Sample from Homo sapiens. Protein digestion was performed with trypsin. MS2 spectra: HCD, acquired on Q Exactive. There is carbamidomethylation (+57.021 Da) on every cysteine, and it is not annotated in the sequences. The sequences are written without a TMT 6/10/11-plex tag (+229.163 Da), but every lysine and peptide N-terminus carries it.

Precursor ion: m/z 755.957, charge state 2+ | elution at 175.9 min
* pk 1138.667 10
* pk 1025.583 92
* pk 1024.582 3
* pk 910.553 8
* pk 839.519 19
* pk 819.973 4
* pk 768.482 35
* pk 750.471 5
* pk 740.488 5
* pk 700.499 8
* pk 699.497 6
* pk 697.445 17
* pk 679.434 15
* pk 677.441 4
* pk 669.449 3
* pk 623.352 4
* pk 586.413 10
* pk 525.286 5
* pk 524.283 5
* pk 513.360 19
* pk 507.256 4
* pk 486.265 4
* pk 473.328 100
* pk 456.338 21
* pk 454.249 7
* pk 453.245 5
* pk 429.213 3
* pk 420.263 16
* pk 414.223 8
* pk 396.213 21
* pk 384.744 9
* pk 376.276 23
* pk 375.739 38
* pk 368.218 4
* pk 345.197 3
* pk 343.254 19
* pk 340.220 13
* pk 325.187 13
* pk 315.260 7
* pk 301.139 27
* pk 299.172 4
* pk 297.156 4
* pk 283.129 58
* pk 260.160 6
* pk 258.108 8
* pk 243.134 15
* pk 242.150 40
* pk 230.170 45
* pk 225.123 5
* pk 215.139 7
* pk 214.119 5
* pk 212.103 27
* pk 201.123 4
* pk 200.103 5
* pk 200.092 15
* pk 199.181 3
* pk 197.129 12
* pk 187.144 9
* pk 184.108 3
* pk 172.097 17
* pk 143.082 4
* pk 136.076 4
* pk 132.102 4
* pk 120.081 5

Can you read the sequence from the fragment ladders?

Precursor m/z 755.957, charge 2+, neutral mass 1509.899 Da.

b fragments, read from the N-terminus, starting with one proton (1.007):
b1 343.254: +342.247 = L/I with the terminal +229.16
b2 456.338: +113.084 = L/I
b3 513.360: +57.022 = G
b5 697.445: +184.085 = perhaps P + S (order unknown)
b6 768.482: +71.037 = A
b7 839.519: +71.037 = A
b8 910.553: +71.034 = A
b9 1025.583: +115.030 = D
b10 1138.667: +113.084 = L/I
(MH+ - H2O) less the final b ion: 354.23 = a stretch that the mass alone does not identify

So far the sequence reads LLG<gap 184.085>AAADL<gap 354.23>, with masses in place of the unread parts. Read L as L or I.

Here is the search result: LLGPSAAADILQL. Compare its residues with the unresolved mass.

The gap of 184.085 is PS, calculated 184.085.
The gap of 354.23 is LQL, calculated 354.227.
Its calculated mass is 1509.897 Da, and the precursor gives 1509.899.

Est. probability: 0.99
Assignments: 1025.583 [b9], 230.170 [cleaved tag], 242.150 [y2-H2O], 768.482 [b6], 456.338 [b2], 343.254 [b1], 839.519 [b7], 513.360 [b3], 697.445 [b5], 243.134 [y2-NH3], 679.434 [b5-H2O], 1138.667 [b10], 910.553 [b8], 258.108 [int(AAD)], 315.260 [a1], 260.160 [y2], 740.488 [a6], 214.119 [int(AAA)], 750.471 [b6-H2O], 132.102 [y1], 669.449 [a5]